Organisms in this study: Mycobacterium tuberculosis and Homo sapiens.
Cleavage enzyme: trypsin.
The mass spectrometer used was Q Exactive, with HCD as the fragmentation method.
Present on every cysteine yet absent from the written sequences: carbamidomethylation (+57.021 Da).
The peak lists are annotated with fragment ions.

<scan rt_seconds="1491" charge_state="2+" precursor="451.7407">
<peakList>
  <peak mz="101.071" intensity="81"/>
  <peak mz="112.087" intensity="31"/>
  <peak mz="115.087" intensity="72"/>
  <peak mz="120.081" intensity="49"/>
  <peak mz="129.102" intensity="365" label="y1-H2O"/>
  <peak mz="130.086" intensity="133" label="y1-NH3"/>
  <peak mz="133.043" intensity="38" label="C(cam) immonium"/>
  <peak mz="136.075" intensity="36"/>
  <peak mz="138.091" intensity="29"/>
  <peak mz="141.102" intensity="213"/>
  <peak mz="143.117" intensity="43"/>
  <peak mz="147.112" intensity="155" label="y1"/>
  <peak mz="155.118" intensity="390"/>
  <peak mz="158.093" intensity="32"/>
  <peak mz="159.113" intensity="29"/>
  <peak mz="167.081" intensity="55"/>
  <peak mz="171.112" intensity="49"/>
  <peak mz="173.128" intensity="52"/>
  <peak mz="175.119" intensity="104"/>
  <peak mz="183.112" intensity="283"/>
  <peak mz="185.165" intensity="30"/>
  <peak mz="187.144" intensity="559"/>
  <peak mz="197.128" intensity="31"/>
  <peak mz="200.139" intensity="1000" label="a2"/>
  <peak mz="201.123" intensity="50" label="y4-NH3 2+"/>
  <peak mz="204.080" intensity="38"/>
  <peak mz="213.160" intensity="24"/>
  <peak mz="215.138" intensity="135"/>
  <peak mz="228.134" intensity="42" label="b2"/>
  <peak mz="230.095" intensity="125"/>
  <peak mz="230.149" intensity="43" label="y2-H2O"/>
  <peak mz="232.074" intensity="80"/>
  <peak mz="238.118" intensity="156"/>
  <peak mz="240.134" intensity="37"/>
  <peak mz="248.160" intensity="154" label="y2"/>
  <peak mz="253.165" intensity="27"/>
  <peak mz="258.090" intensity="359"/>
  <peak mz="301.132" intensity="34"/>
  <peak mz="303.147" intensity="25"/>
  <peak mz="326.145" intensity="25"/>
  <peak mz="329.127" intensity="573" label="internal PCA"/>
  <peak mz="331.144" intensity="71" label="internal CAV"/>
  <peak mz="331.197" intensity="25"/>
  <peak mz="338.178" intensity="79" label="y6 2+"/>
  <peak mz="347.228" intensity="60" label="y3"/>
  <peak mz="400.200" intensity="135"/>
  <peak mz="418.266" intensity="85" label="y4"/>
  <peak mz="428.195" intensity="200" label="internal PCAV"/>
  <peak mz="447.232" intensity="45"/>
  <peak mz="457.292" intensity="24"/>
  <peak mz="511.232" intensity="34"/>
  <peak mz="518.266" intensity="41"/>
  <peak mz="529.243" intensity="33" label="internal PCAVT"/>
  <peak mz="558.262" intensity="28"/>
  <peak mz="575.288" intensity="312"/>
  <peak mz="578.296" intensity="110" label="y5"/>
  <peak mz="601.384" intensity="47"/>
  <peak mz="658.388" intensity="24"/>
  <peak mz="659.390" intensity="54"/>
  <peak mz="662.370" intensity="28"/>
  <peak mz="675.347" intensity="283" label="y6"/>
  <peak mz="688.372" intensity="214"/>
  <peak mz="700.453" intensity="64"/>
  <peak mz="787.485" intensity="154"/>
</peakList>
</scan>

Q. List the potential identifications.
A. NIPCAVTK
Reliability: very strong

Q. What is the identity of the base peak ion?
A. Peak m/z 200.139 -> a2: the first 2 residues (NI), charge 1+, minus CO.

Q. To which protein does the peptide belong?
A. Complement component C6 (C6, P13671, Homo sapiens), residues 496 to 503.

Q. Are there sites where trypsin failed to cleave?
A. No site was missed.

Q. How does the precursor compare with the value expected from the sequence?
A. Expected m/z 451.7418; deviation -2.5 ppm.